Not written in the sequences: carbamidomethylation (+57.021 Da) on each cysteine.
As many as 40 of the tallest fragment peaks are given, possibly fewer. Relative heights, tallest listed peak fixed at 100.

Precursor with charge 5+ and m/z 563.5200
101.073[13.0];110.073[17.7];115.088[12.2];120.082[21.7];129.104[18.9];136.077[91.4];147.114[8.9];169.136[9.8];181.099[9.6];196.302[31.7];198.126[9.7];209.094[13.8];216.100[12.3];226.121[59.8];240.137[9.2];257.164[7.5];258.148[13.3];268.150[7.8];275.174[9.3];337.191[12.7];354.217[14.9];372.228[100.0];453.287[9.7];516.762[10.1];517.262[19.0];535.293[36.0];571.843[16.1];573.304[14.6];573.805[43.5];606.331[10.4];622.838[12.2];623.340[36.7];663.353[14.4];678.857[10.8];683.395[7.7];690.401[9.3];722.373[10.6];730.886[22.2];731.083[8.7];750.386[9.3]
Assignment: VPQKPERPPLPPKPQFLNSGAYPQK, 90%
Formula: C131H205N35O34 | Theoretical neutral mass: 2812.5388 Da | Explained intensity: 65% | Bonds covered: 9 of 24 | Measured neutral mass: 2812.564 Da | Residues the ladder does not order: V1-K4, P5-L10, P11-N18
Assignments:
101.073	Q immonium
120.082	F immonium
129.104	y1-H2O+
136.077	Y immonium
147.114	y1+
169.136	a2+
198.126	internal-PQ-CO
216.100	internal-SGA
226.121	internal-PQ
257.164	y2-H2O+
258.148	y2-NH3+
268.150	y4++
275.174	y2+
354.217	y3-H2O+
372.228	y3+
453.287	b4+
535.293	y4+
571.843	b10++
606.331	y5+
663.353	y6+
690.401	internal-PERPPL
730.886	y13-NH3++
750.386	y7+

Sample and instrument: Species sampled: Homo sapiens. Conditions of this sample: strain: HEK293; material: cells; fraction: 01. The digest was prepared with trypsin. Fragmentation was carried out by HCD.